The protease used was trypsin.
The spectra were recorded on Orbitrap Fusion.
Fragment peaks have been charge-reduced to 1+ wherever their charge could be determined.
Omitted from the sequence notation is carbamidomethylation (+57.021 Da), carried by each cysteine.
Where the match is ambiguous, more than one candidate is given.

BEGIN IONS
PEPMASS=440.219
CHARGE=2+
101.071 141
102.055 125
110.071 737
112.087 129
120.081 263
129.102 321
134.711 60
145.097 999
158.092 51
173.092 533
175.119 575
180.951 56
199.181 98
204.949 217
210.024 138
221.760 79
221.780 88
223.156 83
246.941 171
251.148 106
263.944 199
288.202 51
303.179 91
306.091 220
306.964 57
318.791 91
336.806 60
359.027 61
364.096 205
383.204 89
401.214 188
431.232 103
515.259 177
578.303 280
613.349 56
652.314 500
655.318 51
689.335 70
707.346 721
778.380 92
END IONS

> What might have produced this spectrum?
TAEFQQR, 0.99

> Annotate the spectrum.
- a2, 145.097
- y5, 707.346
- y1, 175.119
- b2, 173.092
- y4, 578.303
- immonium F, 120.081
- immonium Q, 101.071
- immonium R-17, 112.087
- immonium E, 102.055
- y3, 431.232
- y6, 778.380
- y2, 303.179
- y5-18, 689.335
- y1-17, 158.092

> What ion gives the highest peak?
m/z 145.097 is a2: the first 2 residues (TA), charge 1+, minus CO.

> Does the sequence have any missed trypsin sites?
None were missed.